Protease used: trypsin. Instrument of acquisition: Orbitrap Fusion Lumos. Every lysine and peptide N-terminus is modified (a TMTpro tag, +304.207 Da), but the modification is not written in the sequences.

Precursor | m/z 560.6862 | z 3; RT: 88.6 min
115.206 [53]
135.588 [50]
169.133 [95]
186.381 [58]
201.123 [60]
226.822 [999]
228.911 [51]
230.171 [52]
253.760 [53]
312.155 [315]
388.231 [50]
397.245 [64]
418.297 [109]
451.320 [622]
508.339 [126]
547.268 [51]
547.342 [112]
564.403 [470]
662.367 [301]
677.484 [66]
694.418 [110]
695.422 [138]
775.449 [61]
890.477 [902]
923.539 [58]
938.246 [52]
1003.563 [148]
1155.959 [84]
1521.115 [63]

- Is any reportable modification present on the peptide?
  Yes. Modification list: deamidation on Q2.

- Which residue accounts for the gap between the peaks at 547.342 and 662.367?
  The gap equals 115.025 and corresponds to aspartate (D), which has a residue mass of 115.027.

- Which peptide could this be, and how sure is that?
  LQ[Deamidated]DIDLLIK 99%

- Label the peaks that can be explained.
  418.297 (b1), 451.320 (y1), 547.342 (b2), 564.403 (y2), 662.367 (b3), 677.484 (y3), 775.449 (b4), 890.477 (b5), 1003.563 (b6)

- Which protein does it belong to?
  NADH-quinone oxidoreductase subunit F (nuoF, Q6MIR7), residues 369 to 377.

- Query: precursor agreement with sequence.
  The theoretical value, m/z 560.6861, yields a relative error of +0.1 ppm.

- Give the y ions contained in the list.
  y1, y2 and y3.

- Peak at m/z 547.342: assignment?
  Identity of m/z 547.342: b2 - the first 2 residues (LQ), charge 1+.